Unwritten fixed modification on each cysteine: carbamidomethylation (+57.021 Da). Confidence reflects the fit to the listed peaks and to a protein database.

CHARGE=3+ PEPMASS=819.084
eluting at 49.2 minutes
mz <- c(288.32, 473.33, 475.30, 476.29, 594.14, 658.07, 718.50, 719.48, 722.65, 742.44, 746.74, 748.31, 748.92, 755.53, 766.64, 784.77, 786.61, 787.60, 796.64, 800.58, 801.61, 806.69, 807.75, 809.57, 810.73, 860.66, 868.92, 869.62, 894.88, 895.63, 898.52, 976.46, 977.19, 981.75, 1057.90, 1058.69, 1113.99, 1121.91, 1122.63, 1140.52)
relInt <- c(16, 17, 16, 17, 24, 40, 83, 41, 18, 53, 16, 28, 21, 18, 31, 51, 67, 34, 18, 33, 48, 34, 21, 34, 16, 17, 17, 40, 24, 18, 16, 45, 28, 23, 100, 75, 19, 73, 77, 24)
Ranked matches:
* VLQYYQESEKPEELGSVTVQ[Deamidated]K, probability 75%
* VLQYYQESEKPEELGSVTVQK as its M+1 isotope, probability 5%
Neutral mass: 2454.230 Da
Annotated peaks under the best match: 288.32 (y(5)++); 476.29 (y(4)); 594.14 (y(11)++); 722.65 (y(13)++); 766.64 (y(14)++); 868.92 (b(14)++); 894.88 (y(16)++); 976.46 (y(17)++); 981.75 (b(17)-H2O++); 1057.90 (y(18)++); 1121.91 (y(19)++); 1140.52 (b(9))

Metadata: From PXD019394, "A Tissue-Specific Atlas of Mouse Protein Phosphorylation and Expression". The biological material was derived from Mus musculus. Sample conditions: run type: fraction series; material: brain; extract: whole proteome, in-gel tryptic digest; fraction: 10. The protease used was trypsin. Spectra were recorded on LTQ Orbitrap using CID fragmentation. Expect fragment mass errors of up to 0.5 m/z.